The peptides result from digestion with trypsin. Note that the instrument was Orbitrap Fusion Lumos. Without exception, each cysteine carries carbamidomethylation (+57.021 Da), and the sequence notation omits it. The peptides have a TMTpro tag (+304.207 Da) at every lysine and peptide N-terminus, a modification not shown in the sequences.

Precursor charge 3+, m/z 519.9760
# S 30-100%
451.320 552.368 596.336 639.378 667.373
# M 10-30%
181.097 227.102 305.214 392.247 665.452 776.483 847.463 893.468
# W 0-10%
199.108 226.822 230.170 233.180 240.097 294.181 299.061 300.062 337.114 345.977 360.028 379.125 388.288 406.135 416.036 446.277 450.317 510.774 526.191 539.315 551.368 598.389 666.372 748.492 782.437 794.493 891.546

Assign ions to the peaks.
199.108 is internal PT[Formyl]-CO; 227.102 is internal PT[Formyl]; 305.214 is tag ion; 392.247 is b1; 446.277 is y5^2+; 451.320 is y1; 539.315 is b2; 552.368 is y2; 596.336 is b3; 639.378 is a4; 665.452 is y3; 667.373 is b4; 776.483 is y4-H2O; 794.493 is y4; 891.546 is y5; 893.468 is b6

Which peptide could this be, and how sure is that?
SFGAPT[Formyl]ITK
Confidence: 0.90
Next best: none

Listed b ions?
b1, b2, b3, b4 and b6.

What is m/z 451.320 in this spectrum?
The signal at m/z 451.320 is annotated y1: the last residue (K), charge 1+.